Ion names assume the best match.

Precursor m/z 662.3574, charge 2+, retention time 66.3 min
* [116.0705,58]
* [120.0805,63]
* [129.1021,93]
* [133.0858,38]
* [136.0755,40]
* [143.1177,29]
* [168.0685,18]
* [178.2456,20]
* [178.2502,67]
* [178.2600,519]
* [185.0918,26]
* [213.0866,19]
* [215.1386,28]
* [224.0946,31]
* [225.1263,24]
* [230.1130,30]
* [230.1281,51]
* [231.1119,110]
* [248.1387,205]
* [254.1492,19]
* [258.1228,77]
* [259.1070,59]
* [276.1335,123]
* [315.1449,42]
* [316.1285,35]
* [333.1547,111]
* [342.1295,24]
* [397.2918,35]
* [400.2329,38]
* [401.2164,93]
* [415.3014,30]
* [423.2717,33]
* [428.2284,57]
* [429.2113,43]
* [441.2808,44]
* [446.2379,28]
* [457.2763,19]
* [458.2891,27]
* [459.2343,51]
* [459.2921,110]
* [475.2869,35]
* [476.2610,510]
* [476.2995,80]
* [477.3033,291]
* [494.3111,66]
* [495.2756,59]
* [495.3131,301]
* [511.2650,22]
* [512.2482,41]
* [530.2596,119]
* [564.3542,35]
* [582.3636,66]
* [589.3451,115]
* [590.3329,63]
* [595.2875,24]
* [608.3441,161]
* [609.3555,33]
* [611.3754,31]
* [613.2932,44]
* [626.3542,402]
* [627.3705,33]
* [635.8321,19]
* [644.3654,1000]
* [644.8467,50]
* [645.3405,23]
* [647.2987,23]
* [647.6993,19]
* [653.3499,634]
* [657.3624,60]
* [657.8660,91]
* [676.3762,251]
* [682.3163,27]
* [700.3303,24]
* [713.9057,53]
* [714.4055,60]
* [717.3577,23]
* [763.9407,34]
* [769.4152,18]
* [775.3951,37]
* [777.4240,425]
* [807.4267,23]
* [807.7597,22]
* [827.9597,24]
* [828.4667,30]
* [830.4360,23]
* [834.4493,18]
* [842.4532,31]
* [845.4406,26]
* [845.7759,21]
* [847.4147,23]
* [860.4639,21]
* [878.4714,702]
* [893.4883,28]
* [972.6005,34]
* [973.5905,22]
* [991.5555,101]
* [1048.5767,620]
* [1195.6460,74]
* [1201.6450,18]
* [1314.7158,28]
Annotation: 476.2610 is y4; 589.3451 is y5; 676.3762 is y6; 777.4240 is y7; 878.4714 is y8; 991.5555 is y9; 1048.5767 is y10; 1195.6460 is y11; 276.1335 is b2; 333.1547 is b3; 446.2379 is b4; 459.2343 is y4-17; 860.4639 is y8-18; 258.1228 is b2-18; 259.1070 is b2-17; 315.1449 is b3-18; 316.1285 is b3-17; 428.2284 is b4-18; 429.2113 is b4-17; 530.2596 is b5-17; 717.3577 is b7-18; 830.4360 is b8-18; 248.1387 is a2; 653.3499 is precursor-18(2+); 215.1386 is internal-LT; 120.0805 is imm. F
Proposed peptide: QFGLTTSIPFRG (99%)
Chemical formula: C61H94N16O17
Precursor error: +1.5 ppm
Explained intensity: 46%
Bonds covered: 8 of 11
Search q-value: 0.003
Protein match: Laminin subunit alpha-2 (LAMA2, P24043)
Protein positions: 3075-3086
Stretches of unproven order: P9-G12

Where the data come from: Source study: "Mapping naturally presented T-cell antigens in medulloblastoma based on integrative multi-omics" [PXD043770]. The sample under study is from Homo sapiens. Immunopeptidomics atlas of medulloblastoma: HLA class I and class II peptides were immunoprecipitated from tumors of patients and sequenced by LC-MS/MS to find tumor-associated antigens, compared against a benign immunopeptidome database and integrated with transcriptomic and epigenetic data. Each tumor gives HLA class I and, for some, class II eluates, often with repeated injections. Was there a digestion step? No, the peptides were measured without protease treatment. Fragmentation: HCD; instrument: Orbitrap Fusion Lumos.